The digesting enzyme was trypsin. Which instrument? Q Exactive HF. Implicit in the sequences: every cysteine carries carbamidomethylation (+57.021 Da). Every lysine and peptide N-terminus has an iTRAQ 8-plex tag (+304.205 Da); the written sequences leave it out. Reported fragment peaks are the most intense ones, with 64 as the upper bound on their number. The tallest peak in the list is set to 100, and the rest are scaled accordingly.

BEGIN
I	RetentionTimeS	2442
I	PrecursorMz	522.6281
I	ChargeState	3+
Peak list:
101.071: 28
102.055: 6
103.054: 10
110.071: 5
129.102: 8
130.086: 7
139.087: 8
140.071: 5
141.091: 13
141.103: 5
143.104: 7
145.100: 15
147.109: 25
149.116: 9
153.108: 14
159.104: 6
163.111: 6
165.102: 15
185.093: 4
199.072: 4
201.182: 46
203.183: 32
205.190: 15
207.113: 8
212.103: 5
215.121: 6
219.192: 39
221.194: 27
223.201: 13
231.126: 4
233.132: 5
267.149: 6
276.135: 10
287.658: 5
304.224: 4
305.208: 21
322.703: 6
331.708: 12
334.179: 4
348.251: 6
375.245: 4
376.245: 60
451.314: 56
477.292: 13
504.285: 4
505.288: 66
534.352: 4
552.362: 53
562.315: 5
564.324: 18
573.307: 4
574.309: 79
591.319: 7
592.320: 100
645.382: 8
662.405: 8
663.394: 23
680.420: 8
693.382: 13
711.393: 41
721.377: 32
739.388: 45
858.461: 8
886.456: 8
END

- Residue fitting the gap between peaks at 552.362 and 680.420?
  Gap of 128.058 observed, consistent with residue mass 128.059 for glutamine (Q).

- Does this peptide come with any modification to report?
  None to report.

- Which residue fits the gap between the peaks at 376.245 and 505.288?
  The observed gap, 129.043, agrees with the residue mass of glutamate (E), 129.043.

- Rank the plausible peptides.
  AESFFQTK
Confidence: almost certain, 99%

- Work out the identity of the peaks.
  101.071 Q immonium | 102.055 E immonium | 276.135 int(FQ) | 305.208 tag ion | 331.708 y3-H2O(2+) | 348.251 a1 | 376.245 b1 | 451.314 y1 | 477.292 a2 | 505.288 b2 | 534.352 y2-H2O | 552.362 y2 | 564.324 a3 | 574.309 b3-H2O | 592.320 b3 | 662.405 y3-H2O | 663.394 y3-NH3 | 680.420 y3 | 711.393 a4 | 721.377 b4-H2O | 739.388 b4 | 858.461 a5 | 886.456 b5

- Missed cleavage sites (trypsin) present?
  None.

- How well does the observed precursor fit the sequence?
  Error in ppm: -5.5 (calculated m/z 522.6310).

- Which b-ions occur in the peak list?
  b1, b2, b3, b4 and b5.

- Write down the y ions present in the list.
  y1, y2 and y3.